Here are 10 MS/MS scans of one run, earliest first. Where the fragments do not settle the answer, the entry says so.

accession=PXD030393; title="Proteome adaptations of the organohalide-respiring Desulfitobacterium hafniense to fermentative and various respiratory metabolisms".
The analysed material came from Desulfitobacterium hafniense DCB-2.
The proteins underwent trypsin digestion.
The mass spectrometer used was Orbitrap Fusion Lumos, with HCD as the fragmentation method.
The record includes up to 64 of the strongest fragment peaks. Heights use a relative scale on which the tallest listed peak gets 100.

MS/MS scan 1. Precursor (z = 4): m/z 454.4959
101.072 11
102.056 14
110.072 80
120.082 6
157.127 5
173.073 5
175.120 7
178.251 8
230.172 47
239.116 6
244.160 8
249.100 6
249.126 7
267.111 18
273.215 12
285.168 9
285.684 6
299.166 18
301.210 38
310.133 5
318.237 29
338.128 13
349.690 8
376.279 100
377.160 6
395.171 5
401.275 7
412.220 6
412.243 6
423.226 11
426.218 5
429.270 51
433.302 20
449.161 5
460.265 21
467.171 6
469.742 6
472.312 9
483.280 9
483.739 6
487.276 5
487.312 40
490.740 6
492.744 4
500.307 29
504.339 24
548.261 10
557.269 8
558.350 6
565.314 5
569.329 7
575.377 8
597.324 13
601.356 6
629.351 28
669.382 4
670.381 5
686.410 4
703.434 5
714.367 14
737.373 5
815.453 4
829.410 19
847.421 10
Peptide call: none found
Neutral mass: 1813.954 Da

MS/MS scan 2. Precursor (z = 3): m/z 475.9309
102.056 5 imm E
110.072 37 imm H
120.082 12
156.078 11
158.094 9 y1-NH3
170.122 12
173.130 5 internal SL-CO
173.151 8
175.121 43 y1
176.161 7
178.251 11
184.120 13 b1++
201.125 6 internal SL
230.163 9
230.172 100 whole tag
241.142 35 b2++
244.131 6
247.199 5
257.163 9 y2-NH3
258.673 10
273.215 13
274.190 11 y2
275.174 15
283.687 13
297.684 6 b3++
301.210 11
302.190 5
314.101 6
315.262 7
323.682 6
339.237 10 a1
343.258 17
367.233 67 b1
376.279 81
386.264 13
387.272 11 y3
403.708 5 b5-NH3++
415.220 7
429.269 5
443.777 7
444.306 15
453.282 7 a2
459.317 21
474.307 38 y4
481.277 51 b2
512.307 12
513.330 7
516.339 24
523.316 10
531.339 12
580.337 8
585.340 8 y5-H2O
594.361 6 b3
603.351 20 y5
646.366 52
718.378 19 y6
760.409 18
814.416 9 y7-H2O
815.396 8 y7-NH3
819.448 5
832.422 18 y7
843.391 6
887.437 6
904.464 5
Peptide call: [+229.1629]-HNLNDESLVR (prob. 0.99)
Chemical formula: C57[13C]4H101N18[15N]O20 | Calculated mass: 1424.7575 Da | Matched intensity: 52% | Neutral mass: 1424.771 Da | Termini: one end was not made by the enzyme

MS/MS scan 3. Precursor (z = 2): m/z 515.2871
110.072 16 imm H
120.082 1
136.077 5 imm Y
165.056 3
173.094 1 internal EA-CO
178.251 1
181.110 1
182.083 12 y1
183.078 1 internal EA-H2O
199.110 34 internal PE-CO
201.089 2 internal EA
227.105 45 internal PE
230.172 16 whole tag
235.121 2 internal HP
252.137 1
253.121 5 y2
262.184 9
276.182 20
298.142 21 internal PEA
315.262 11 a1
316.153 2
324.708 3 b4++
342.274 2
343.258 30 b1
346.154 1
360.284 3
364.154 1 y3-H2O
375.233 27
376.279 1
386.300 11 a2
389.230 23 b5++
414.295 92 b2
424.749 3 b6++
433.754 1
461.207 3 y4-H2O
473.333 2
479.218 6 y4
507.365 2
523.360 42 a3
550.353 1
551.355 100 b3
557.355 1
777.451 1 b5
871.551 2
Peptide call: [+229.1629]-LAHPEAY (prob. 0.99)
Chemical formula: C45[13C]4H73N10[15N]O13 | Calculated mass: 1028.5494 Da | Matched intensity: 86% | Neutral mass: 1028.560 Da | Termini: one end was not made by the enzyme

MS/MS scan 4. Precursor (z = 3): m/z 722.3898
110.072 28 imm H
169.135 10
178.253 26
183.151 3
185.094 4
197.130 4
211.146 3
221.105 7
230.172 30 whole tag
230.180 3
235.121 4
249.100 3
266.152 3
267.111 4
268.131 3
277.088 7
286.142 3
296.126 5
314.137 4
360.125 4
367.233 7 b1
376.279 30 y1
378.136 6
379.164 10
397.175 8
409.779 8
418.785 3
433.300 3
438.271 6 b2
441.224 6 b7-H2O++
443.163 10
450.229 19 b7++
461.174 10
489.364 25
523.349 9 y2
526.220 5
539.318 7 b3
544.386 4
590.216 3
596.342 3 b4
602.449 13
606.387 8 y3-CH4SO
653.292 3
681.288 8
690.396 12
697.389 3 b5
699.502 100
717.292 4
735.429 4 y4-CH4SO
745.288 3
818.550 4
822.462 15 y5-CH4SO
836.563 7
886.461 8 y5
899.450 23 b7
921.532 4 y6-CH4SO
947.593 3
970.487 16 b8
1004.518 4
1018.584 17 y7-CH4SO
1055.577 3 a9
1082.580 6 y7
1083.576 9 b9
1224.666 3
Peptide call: [+229.1629]-HATGTSN[+0.9840]AIPVSEM[+15.9949]FK[+229.1629] (prob. 0.98)
Chemical formula: C89[13C]8H155N21[15N]2O30S | Calculated mass: 2164.1240 Da | Matched intensity: 42% | Neutral mass: 2164.148 Da

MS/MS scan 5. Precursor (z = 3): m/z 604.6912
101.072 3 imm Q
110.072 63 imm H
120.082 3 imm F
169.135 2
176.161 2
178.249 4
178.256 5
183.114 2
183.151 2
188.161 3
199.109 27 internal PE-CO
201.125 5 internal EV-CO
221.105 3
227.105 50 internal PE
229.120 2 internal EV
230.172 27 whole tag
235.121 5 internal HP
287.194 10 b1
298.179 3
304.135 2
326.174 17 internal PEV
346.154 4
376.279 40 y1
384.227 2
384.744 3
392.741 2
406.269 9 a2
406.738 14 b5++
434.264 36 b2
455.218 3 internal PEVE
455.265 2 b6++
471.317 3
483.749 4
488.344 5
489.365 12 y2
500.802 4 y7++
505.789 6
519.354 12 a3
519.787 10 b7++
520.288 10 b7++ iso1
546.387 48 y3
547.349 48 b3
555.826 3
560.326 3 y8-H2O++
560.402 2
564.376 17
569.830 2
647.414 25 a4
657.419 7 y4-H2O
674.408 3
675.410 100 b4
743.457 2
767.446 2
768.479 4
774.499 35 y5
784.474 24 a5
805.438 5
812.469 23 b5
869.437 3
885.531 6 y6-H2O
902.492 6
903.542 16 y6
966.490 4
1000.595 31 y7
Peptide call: [+229.1629]-GFLQHPEVEGLK[+229.1629] (prob. 0.99)
Chemical formula: C78[13C]8H136N18[15N]2O22 | Calculated mass: 1811.0347 Da | Matched intensity: 87% | Neutral mass: 1811.052 Da | Termini: one end was not made by the enzyme

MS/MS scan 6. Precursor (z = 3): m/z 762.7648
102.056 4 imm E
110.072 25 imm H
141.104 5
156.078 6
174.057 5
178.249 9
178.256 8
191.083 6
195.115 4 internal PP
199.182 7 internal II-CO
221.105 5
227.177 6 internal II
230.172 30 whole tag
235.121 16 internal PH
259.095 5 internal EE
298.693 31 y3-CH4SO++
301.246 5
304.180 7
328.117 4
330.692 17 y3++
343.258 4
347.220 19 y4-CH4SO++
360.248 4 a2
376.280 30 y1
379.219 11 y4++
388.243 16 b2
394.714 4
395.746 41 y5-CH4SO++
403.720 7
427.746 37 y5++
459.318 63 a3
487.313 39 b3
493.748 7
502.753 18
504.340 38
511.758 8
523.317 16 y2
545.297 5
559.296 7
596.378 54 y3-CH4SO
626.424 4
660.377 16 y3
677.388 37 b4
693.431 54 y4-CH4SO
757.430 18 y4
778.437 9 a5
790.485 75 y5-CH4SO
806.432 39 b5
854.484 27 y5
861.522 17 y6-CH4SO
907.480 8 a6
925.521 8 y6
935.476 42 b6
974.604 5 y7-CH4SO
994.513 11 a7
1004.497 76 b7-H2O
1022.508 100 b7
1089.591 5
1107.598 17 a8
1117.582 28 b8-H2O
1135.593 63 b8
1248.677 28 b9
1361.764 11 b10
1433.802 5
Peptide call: [+229.1629]-GTVW[+3.9949]EESIILAPPHM[+15.9949]K[+229.1629] (prob. 0.90)
Chemical formula: C98[13C]8H170N22[15N]2O29S | Calculated mass: 2285.2495 Da | Matched intensity: 87% | Neutral mass: 2285.273 Da

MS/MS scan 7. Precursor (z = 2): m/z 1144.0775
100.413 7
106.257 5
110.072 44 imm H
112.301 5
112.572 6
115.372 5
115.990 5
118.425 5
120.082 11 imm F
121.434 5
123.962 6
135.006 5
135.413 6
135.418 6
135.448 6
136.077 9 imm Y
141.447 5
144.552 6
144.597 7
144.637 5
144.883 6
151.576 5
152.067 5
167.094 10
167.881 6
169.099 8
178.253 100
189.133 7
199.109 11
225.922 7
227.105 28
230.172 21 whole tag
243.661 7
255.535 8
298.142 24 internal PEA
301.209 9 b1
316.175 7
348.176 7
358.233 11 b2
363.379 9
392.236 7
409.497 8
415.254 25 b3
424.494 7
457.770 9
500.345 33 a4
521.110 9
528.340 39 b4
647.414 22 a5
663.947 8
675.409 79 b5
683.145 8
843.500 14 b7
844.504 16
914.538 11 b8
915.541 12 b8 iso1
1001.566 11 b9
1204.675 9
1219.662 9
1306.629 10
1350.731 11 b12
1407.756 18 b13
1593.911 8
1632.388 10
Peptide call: [+229.1629]-AGGLFPAASTTFGHPEATYY (prob. 0.99)
Chemical formula: C104[13C]4H152N23[15N]O31 | Calculated mass: 2286.1160 Da | Matched intensity: 48% | Neutral mass: 2286.140 Da | Termini: one end was not made by the enzyme

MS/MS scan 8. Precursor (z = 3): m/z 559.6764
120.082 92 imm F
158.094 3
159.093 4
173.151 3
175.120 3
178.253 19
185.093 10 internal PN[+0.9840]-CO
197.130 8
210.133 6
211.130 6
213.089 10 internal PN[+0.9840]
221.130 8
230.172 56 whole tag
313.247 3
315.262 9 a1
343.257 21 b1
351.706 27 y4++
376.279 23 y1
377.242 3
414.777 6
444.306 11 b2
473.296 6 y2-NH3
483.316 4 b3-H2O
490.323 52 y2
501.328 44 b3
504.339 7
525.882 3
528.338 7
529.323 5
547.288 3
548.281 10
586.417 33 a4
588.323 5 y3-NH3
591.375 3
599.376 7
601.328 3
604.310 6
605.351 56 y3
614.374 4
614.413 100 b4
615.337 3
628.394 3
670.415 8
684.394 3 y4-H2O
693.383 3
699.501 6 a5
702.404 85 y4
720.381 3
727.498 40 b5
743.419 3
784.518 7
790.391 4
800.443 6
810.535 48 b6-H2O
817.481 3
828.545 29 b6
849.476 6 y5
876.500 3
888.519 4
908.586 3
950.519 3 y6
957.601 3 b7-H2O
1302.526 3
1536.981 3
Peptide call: [+229.1629]-ITGLITFPN[+0.9840]NK[+229.1629] (prob. 0.99)
Chemical formula: C72[13C]8H131N15[15N]2O21 | Calculated mass: 1675.9915 Da | Matched intensity: 81% | Neutral mass: 1676.007 Da

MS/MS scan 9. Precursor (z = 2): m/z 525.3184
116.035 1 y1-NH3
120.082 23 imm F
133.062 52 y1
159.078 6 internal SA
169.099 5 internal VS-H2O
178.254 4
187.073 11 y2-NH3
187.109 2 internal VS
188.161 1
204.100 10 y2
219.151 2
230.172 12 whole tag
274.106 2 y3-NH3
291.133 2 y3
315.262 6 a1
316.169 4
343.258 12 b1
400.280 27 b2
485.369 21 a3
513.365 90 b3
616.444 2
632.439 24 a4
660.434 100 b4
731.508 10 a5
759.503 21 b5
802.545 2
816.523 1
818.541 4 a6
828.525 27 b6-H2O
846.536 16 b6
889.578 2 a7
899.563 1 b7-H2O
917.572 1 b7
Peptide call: [+229.1629]-LGLFVSAN (prob. 0.99)
Chemical formula: C46[13C]4H81N10[15N]O13 | Calculated mass: 1048.6120 Da | Matched intensity: 97% | Neutral mass: 1048.622 Da | Termini: one end was not made by the enzyme

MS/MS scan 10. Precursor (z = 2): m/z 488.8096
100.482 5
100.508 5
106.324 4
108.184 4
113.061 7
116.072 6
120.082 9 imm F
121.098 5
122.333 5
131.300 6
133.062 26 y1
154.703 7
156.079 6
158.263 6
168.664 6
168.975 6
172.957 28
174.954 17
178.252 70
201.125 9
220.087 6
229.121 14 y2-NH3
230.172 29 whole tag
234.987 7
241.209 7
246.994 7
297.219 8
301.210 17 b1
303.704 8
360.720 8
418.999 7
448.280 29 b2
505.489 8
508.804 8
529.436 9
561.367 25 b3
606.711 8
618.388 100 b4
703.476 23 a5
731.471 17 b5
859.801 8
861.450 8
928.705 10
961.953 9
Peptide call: [+229.1629]-AFLGLLN (prob. 0.99)
Chemical formula: C44[13C]4H78N9[15N]O11 | Calculated mass: 975.5956 Da | Matched intensity: 47% | Neutral mass: 975.605 Da | Termini: one end was not made by the enzyme